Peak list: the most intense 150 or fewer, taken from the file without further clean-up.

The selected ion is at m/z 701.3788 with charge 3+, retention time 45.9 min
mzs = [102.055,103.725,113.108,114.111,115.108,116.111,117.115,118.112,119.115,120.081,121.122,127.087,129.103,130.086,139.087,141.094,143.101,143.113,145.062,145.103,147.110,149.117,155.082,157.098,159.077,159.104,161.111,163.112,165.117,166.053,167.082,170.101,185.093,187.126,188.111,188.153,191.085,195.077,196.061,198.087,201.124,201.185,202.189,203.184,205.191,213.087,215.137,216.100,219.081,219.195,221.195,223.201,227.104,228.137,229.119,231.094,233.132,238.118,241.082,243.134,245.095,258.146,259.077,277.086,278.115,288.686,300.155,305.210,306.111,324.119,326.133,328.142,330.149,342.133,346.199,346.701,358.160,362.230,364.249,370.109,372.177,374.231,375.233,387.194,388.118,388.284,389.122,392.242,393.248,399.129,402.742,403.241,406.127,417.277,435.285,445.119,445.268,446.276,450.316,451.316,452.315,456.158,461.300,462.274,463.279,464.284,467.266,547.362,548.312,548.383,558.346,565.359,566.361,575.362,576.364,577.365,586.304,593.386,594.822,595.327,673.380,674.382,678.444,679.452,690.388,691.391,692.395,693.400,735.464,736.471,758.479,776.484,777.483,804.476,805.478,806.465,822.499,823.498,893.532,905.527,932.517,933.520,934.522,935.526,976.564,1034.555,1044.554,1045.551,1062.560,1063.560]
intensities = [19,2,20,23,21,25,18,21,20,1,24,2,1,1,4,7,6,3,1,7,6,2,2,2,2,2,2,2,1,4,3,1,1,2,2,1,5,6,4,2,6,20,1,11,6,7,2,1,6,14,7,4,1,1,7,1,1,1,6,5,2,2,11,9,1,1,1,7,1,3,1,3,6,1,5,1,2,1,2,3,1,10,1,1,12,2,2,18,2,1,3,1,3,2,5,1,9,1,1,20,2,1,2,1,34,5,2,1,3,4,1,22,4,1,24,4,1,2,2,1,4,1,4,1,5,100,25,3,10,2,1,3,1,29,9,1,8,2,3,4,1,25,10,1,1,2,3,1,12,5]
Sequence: (itraq8)-SAIDLEEM(ox)ASGLNK(itraq8) (99%)
PTMs: an iTRAQ 8-plex tag on the N-terminus, oxidation on M8 and an iTRAQ 8-plex tag on K14
Error: -1.9 ppm
Precursor neutral mass: 2101.115 Da
Identified fragments: 102.06 (imm(E)); 113.11 (reporter ion); 114.11 (reporter ion); 115.11 (reporter ion); 116.11 (reporter ion); 117.12 (reporter ion); 118.11 (reporter ion); 119.12 (reporter ion); 121.12 (reporter ion); 145.06 (int. SG); 159.08 (int. AS); 191.09 (int. M(ox)A-CO); 198.09 (int. ASG-H2O); 201.12 (int. ID-CO); 215.14 (int. LE-CO); 216.10 (int. ASG); 219.08 (int. M(ox)A); 228.14 (int. LN); 229.12 (int. ID); 243.13 (int. LE); 258.15 (int. SGL); 259.08 (int. EM(ox)-H2O); 277.09 (int. EM(ox)); 300.16 (int. AID); 305.21 (tag ion); 306.11 (int. M(ox)AS); 358.16 (int. DLE); 364.25 (a1); 372.18 (int. LEE); 388.12 (int. EEM(ox)-H2O); 389.12 (int. EEM(ox)-H2O isotope); 392.24 (b1); 393.25 (b1 isotope); 402.74 (y5-H2O++); 403.24 (y5-H2O++ isotope); 406.13 (int. EEM(ox)); 435.29 (a2); 445.27 (b2-H2O); 446.28 (b2-H2O isotope); 451.32 (y1); 452.32 (y1 isotope); 463.28 (b2); 464.28 (b2 isotope); 565.36 (y2); 566.36 (y2 isotope); 576.36 (b3); 577.37 (b3 isotope); 673.38 (b4-H2O); 674.38 (b4-H2O isotope); 678.44 (y3); 679.45 (y3 isotope); 691.39 (b4); 692.40 (b4 isotope); 693.40 (b4 2nd isotope); 735.46 (y4); 736.47 (y4 isotope); 776.48 (a5); 777.48 (a5 isotope); 804.48 (b5); 805.48 (b5 isotope); 822.50 (y5); 823.50 (y5 isotope); 893.53 (y6); 905.53 (a6); 933.52 (b6); 934.52 (b6 isotope); 935.53 (b6 2nd isotope); 976.56 (y7-CH4SO); 1034.56 (a7); 1044.55 (b7-H2O); 1045.55 (b7-H2O isotope); 1062.56 (b7); 1063.56 (b7 isotope)

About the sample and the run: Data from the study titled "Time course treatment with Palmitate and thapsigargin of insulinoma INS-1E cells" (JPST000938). The origin of the sample is Rattus rattus. Conditions of this sample: material: INS-1E insulinoma cells; strain: INS-1E. Peptides were produced with trypsin as the protease. Fragmentation by HCD; spectra measured on LTQ Orbitrap Velos.